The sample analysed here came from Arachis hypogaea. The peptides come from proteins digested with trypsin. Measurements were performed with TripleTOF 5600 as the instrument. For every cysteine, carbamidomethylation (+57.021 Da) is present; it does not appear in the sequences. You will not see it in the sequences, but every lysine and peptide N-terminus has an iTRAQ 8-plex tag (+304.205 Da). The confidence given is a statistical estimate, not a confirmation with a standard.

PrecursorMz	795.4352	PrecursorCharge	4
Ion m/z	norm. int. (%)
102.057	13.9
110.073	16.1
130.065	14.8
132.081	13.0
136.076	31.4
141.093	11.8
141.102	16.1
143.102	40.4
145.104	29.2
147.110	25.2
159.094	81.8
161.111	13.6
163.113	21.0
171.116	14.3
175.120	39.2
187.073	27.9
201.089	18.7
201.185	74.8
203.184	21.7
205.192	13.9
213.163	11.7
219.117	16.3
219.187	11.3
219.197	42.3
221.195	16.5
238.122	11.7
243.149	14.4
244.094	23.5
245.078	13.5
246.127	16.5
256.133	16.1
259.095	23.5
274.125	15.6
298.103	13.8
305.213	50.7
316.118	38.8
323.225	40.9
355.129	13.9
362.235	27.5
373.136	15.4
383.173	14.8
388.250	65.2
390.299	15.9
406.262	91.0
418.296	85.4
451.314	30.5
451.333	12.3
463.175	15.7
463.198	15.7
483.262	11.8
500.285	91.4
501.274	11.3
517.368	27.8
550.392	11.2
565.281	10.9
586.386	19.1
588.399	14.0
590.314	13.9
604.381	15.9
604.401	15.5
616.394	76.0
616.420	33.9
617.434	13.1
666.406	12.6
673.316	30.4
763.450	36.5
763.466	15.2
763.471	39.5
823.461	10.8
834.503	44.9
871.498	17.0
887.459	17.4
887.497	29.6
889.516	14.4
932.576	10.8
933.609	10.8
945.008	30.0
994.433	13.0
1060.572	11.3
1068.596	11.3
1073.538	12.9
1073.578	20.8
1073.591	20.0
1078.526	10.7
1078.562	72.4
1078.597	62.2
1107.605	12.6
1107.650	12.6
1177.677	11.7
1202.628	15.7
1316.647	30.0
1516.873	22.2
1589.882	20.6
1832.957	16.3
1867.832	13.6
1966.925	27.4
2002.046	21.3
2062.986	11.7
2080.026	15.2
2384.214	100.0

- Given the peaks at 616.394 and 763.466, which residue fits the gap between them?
  They sit 147.072 apart, and that matches phenylalanine (F) (residue mass 147.068).

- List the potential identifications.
  TPIFAEDVLGGEEGEGELVKPVER
Match probability: 0.99

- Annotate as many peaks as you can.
  175.120 y1
244.094 internal-GGE
305.213 cleaved tag
373.136 internal-GGEE
406.262 b1
483.262 y4-NH3
500.285 y4
588.399 a3
616.394 b3
673.316 internal-PIFAED
763.466 b4
823.461 y12²⁺
834.503 b5
932.576 y5
945.008 y15²⁺
1060.572 b7-H2O
1078.562 b7
1516.873 y11
2002.046 y16

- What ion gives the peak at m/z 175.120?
  At m/z 175.120: y1, corresponding to the last residue (R), charge 1+.

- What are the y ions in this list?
  y1, y4, y5, y11, y12, y15 and y16.

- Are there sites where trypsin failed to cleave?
  Missed sites: 0.

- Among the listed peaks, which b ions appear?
  b1, b3, b4, b5 and b7.